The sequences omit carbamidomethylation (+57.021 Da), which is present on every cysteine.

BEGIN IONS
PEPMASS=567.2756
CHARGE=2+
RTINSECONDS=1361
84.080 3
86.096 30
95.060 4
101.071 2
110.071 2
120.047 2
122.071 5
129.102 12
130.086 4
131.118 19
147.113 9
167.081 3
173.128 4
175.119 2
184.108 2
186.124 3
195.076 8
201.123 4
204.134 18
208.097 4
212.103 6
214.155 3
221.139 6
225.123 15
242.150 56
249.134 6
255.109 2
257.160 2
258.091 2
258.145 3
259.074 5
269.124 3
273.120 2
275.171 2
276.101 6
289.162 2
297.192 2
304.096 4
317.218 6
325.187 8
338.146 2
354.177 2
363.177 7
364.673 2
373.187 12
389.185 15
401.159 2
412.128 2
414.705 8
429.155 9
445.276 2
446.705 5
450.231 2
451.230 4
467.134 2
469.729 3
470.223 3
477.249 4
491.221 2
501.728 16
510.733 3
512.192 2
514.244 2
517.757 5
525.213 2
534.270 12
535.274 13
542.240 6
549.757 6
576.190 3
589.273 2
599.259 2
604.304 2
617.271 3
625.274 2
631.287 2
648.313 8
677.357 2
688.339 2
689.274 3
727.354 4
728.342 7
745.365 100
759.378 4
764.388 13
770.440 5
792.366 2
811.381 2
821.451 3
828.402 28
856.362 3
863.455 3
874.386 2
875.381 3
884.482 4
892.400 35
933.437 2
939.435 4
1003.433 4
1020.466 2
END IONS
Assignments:
ion	m/z
imm K-NH3	84.080
imm L/I	86.096
imm Q	101.071
y1-H2O	129.102
y1-NH3	130.086
y1	147.113
internal-PN-CO	184.108
y2-H2O	186.124
y2	204.134
internal-PN	212.103
a2	214.155
b2-NH3	225.123
b2	242.150
internal-PNG	269.124
internal-QM[Oxidation]	276.101
y3	317.218
b3-CH4SO	325.187
y7-NH3^2+	364.673
y7^2+	373.187
b3	389.185
y8-CH4SO^2+	414.705
internal-PNGC	429.155
y8^2+	446.705
y4	477.249
y9^2+	510.733
y5	534.270
parent-CH4SO^2+	535.274
internal-PNGCI	542.240
internal-PNGCIG	599.259
y6-NH3	631.287
y6	648.313
y7-NH3	728.342
y7	745.365
y8-CH4SO	828.402
y8-NH3	875.381
y8	892.400
y9-NH3	1003.433
y9	1020.466
Best match: IQM[Oxidation]PNGCIGK (prob. 99%)
Modifications: oxidation on M3 | Bonds covered: 9 of 9 | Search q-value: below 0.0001 | Neutral mass: 1132.537 Da | Order not shown by the fragments: none

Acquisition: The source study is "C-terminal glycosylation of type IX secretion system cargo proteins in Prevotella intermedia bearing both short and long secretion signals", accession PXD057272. Taxonomy: Prevotella intermedia ATCC 25611 = DSM 20706. The sample: strain: ATCC 25611; medium: brain-heart infusion and tryptic soy broth with hemin, vitamin K and cysteine; time: 24 h growth. The digestion used trypsin. Data were collected on Orbitrap Fusion Lumos.